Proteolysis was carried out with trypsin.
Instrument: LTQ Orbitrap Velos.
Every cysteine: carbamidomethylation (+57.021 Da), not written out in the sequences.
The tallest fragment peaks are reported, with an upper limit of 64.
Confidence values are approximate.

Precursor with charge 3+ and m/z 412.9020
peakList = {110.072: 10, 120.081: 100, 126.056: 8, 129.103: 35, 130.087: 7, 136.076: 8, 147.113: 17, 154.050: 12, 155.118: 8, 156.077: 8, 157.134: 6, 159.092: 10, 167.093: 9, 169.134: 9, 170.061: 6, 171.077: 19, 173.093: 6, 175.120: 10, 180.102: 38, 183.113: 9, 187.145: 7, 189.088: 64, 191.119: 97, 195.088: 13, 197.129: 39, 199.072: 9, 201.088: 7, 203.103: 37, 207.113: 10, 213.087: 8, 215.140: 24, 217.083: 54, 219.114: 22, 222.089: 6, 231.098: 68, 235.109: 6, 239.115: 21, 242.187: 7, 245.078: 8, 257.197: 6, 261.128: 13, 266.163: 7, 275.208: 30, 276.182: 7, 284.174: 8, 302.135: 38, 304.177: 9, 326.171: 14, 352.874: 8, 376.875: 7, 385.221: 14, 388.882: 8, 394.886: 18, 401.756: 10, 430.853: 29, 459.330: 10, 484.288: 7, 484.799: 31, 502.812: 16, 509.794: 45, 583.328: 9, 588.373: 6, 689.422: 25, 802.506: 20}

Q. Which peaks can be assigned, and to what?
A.
120.081: imm F
129.103: y1-H2O
130.087: y1-NH3
147.113: y1
191.119: a2
219.114: b2
257.197: y2-H2O
275.208: y2
302.135: internal TEA
401.756: y7²⁺
459.330: y4
509.794: y9²⁺
583.328: y10²⁺
588.373: y5
689.422: y6
802.506: y7

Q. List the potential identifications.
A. AFSEITEAIKK
Match probability: 99%

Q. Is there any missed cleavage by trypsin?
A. 1 in total, after K10.

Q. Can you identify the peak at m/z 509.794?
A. Peak m/z 509.794 -> y9²⁺: the last 9 residues (SEITEAIKK), charge 2+.

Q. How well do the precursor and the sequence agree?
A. The calculated m/z is 412.8993, so the error is +6.5 ppm.

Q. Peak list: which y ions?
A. y1, y2, y4, y5, y6, y7, y9 and y10.